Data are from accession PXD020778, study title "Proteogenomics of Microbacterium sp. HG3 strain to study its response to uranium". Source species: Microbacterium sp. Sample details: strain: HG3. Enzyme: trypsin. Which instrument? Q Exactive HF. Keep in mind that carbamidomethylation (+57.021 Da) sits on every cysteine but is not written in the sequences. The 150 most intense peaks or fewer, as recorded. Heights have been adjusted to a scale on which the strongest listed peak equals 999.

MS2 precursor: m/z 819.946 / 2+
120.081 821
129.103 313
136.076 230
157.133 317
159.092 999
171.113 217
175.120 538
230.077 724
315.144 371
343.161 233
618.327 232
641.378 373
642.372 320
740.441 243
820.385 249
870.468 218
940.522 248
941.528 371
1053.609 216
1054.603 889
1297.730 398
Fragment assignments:
* 175.120 = y1 +R
* 641.378 = y7
* 740.441 = y8 +V
* 940.522 = y10 +AE
* 1053.609 = y11 +L
* 230.077 = b2 +ND
* 343.161 = b3 +I
Candidates:
  NDIGSVLAEVPGLGAAR, probability 0.90
PTMs: none
Monoisotopic mass: 1637.8737 Da
Explained intensity: 30%
Observed mass: 1637.877 Da